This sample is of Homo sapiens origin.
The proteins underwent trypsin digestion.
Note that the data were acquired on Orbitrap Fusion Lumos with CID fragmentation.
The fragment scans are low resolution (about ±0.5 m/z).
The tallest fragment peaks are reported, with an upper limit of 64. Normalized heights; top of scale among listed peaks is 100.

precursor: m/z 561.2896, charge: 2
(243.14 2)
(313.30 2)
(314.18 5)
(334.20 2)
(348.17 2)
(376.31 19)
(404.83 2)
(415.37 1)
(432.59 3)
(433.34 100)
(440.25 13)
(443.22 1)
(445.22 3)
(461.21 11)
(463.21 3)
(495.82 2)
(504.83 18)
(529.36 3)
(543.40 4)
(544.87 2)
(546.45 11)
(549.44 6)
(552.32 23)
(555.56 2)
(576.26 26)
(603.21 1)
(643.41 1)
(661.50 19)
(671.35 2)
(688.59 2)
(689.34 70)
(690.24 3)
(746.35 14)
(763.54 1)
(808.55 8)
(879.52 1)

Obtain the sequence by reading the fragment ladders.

A neutral mass of 1120.565 Da follows from the precursor at m/z 561.2896 with charge 2+.

The y-ion series, read from the C-terminus, with a start of 19.018 (water plus a proton):
y1 376.31: +357.29 = K(+229.16)
y2 433.34: +57.03 = G
y3 546.45: +113.11 = L/I
y4 661.50: +115.05 = D
y5 808.55: +147.05 = a gap consistent with F, or M(+15.99)
Subtracting the last y ion from MH+: 313.02 = a gap that this step does not resolve

b-ion ladder, read starting at the N-terminus, from a single proton (1.007):
b2 243.14: +242.13 = a gap that may be E + L/I, or N + Q (this step gives no order)
b3 314.18: +71.04 = A
b4 461.21: +147.03 = a gap consistent with F, or M(+15.99)
b5 576.26: +115.05 = D
b6 689.34: +113.08 = L/I
b7 746.35: +57.01 = G
The last b ion falls 357.21 short of MH+ minus water, which corresponds to K(+229.16)

Combined: <gap 242.13>A<gap 147.03>DLGK[TMT6plex]. These steps give only the mass of each gap. L is written for L/I.

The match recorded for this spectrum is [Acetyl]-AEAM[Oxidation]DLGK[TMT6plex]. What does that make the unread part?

- [Acetyl]-AE: calculated 242.090, observed 242.13
- M[Oxidation]: calculated 147.035, observed 147.03
Total: 1120.564 Da calculated, 1120.565 Da from the precursor.

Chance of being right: 99%
Peak identities:
  243.14 b2
  314.18 b3
  376.31 y1
  404.83 y5 2+
  415.37 y2-H2O
  433.34 y2
  440.25 y6 2+
  443.22 b4-H2O
  461.21 b4
  495.82 y7-H2O 2+
  504.83 y7 2+
  529.36 y3-NH3
  546.45 y3
  552.32 precursor-H2O 2+
  576.26 b5
  643.41 y4-H2O
  661.50 y4
  671.35 b6-H2O
  689.34 b6
  690.24 b6 iso1
  746.35 b7
  808.55 y5